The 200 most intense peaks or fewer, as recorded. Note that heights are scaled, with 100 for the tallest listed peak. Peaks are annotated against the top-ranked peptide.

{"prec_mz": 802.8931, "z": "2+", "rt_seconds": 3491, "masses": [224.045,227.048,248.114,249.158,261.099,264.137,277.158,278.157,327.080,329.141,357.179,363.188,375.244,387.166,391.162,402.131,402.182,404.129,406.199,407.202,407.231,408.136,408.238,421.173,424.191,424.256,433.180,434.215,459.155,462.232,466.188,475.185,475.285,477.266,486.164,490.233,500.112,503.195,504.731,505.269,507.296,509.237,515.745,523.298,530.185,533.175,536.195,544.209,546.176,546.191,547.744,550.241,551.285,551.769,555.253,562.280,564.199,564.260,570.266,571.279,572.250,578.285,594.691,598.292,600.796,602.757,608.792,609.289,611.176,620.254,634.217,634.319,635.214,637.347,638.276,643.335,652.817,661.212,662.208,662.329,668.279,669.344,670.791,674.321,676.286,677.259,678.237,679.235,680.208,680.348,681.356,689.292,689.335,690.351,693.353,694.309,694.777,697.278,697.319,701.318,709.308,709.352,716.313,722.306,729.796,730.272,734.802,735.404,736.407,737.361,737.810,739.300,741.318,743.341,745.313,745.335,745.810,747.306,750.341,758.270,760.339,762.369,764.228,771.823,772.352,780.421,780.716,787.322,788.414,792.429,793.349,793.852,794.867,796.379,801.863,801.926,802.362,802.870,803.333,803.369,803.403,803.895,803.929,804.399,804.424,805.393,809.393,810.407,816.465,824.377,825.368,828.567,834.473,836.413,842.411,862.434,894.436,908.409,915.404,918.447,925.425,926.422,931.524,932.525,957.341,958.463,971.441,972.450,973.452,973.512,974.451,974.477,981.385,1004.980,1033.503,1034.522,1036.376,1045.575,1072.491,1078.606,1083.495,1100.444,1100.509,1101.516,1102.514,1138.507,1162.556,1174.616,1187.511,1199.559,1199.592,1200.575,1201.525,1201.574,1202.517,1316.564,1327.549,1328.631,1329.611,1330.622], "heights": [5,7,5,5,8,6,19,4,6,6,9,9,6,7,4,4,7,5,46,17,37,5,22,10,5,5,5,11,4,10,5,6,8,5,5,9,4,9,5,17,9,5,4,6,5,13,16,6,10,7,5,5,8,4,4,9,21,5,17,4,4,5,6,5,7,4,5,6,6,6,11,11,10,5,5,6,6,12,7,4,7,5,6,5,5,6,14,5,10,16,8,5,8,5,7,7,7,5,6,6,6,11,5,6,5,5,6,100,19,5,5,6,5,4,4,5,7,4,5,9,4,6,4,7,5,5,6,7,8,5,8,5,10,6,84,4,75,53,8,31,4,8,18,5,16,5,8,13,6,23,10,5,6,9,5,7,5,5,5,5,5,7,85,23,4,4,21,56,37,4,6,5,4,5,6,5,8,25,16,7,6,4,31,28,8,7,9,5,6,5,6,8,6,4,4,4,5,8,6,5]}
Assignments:
y3 +PYK 407.231
y5 +C[+71.0371]V 680.348
y6 +E 809.393
y7 +Y 972.450
y8 +Q 1100.509
y9 +V 1199.592
y10 +E 1328.631
b2 +YL 277.158
b3 +E 406.199
b4 +V 505.269
b7 +QYE 925.425
y8-NH3 1083.495
b7-NH3 908.409
a2 249.158
int(EVQ) 357.179
int(QYE) 421.173
b3 M+1 407.202
y5 M+1 681.356
y7 M+1 973.452
y7 M+2 974.451
y8 M+1 1101.516
y8 M+2 1102.514
Putative IDs: {"YLEVQYEC[+71.0371]VPYK": "99%"}
Mods: propionamide on C8 | Elemental formula: C75H109N15O22S | Calculated mass: 1603.7592 Da | Precursor mass error: +7.7 ppm | Share of listed intensity explained: 19% | Bond coverage: 7 of 11 | Protein: Adhesion G protein-coupled receptor L3 (ADGRL3, Q9HAR2) | Position in protein: 116-127 | Species: Homo sapiens | Residues whose order the peaks leave open: Y1-L2, C8-V9, P10-K12

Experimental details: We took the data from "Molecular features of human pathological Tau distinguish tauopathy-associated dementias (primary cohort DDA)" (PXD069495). Sample organism: Homo sapiens. Recorded for this sample: material: cerebral cortex; clinical group: chronic traumatic encephalopathy; extract: sarkosyl-insoluble fraction. For digestion, trypsin was used. Instrument of acquisition: timsTOF Pro.